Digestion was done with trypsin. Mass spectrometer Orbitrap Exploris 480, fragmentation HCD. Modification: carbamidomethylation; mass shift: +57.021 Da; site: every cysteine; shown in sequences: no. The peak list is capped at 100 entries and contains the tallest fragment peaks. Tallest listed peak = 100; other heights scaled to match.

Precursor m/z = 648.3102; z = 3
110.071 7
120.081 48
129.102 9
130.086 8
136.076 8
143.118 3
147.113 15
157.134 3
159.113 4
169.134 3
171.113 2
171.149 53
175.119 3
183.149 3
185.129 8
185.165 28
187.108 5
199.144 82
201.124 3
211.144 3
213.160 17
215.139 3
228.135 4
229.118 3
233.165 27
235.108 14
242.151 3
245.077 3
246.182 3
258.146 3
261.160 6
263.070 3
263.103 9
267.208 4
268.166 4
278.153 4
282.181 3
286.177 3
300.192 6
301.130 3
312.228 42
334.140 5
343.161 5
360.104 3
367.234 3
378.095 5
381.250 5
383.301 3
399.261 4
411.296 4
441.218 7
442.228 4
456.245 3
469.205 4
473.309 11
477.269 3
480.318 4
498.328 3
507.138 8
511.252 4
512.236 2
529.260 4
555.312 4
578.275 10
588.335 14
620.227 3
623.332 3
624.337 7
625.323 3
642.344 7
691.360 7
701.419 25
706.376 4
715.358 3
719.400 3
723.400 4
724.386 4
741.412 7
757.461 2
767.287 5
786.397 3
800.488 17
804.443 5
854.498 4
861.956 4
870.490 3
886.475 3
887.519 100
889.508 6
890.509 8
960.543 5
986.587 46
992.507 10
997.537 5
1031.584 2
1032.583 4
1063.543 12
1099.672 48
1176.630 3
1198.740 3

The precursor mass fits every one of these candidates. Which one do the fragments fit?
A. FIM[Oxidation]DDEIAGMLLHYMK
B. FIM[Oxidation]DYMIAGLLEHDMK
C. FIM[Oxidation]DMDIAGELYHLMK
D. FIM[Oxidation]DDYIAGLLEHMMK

(A)

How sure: high
Interpreted peaks: 110.071 (imm H) | 120.081 (imm F) | 129.102 (y1-H2O) | 130.086 (y1-NH3) | 136.076 (imm Y) | 147.113 (y1) | 233.165 (a2) | 261.160 (b2) | 278.153 (y2) | 441.218 (y3) | 578.275 (y4) | 691.360 (y5) | 767.287 (b6) | 804.443 (y6) | 992.507 (y8) | 1063.543 (y9) | 1176.630 (y10)